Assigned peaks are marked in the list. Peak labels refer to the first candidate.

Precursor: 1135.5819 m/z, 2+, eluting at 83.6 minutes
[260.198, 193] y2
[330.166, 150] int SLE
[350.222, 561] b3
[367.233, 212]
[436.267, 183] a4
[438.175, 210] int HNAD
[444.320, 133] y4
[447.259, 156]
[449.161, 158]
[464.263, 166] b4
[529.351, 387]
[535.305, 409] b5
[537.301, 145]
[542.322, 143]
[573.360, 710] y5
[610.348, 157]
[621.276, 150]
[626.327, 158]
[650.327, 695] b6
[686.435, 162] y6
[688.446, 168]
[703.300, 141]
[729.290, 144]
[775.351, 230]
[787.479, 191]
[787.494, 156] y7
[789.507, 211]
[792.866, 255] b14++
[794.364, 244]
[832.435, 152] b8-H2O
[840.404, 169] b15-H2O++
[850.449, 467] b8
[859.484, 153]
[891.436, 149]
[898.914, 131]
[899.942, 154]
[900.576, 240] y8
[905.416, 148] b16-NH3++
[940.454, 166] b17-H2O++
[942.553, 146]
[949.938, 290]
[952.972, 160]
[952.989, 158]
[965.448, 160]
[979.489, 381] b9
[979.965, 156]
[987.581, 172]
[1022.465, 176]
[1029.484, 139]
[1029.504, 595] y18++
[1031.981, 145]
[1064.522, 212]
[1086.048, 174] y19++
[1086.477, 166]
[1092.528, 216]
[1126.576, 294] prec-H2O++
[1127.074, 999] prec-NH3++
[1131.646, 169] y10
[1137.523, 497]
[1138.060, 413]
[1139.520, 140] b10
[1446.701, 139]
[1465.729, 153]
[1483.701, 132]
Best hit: VLHNADSLEC[Carbamidomethyl]C[Carbamidomethyl]ALTIQ[Deamidated]ALLK, very high
Elemental formula: C97H164N26O32S2
Calculated mass: 2269.1446 Da
Share of listed intensity explained: 53%
Precursor neutral mass: 2269.149 Da
Order not shown by the fragments: S7-L8, C11-A12, A17-L18, L19-K20

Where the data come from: Sample source (organism): Adineta vaga. Sample conditions: material: whole animal soluble protein extract. The protease here was trypsin. What were the spectra measured on? timsTOF Pro.